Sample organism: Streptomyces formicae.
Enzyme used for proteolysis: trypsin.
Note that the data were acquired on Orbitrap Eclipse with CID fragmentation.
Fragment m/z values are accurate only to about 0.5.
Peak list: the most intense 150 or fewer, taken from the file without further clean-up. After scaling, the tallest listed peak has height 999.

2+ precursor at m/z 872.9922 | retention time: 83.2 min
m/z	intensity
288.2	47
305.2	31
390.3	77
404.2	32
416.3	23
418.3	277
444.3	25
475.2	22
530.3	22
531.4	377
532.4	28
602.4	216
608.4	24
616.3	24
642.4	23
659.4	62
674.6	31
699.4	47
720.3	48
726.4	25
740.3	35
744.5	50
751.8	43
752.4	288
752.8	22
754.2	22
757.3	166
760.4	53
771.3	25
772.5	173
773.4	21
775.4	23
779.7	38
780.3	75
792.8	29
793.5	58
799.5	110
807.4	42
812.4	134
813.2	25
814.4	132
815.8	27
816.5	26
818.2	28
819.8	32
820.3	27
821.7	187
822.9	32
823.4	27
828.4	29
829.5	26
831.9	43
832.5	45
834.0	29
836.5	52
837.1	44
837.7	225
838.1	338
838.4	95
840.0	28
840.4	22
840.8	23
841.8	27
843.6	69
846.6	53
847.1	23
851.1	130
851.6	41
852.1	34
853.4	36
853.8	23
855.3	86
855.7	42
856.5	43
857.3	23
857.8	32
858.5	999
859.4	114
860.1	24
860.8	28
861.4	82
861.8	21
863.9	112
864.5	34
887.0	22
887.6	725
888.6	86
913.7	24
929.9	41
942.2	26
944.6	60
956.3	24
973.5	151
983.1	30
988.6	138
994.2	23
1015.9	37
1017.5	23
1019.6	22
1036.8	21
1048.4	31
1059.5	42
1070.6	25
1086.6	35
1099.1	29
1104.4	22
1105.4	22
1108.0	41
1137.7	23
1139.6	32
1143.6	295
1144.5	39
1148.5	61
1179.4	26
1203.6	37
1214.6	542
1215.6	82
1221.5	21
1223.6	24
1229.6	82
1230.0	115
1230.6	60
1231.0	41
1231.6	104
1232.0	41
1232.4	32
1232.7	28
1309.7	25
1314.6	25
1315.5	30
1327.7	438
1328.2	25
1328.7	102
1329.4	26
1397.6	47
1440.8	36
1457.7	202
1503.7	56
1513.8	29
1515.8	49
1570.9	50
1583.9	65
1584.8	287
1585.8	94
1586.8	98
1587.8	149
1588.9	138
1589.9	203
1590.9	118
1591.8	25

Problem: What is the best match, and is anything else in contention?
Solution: {"[TMTpro]-LLAGLDTPEGGELR": "99%"}

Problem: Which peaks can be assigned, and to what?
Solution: 288.2 y2, 757.3 y7, 858.5 y8, 973.5 y9, 1086.6 y10, 1143.6 y11, 1214.6 y12, 1327.7 y13, 418.3 b1, 602.4 b3, 659.4 b4, 772.5 b5, 887.6 b6, 988.6 b7, 1457.7 b12, 1570.9 b13, 840.4 y8-H2O, 1309.7 y13-H2O, 390.3 a1, 531.4 b2 or y5, 863.9 prec-H2O++, 773.4 b5 isotope, 859.4 y8 isotope, 888.6 b6 isotope, 1144.5 y11 isotope, 1215.6 y12 isotope

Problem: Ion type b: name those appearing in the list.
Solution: b1, b3, b4, b5, b6, b7, b12 and b13.

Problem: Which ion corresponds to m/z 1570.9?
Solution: mz=1570.9; ion=b13; description=the first 13 residues (LLAGLDTPEGGEL), charge 1+

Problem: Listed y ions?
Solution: y2, y7, y8, y9, y10, y11, y12 and y13.

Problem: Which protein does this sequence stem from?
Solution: Methionine ABC transporter ATP-binding protein (KY5_7112, A0A291QJY4), residues 49 to 62.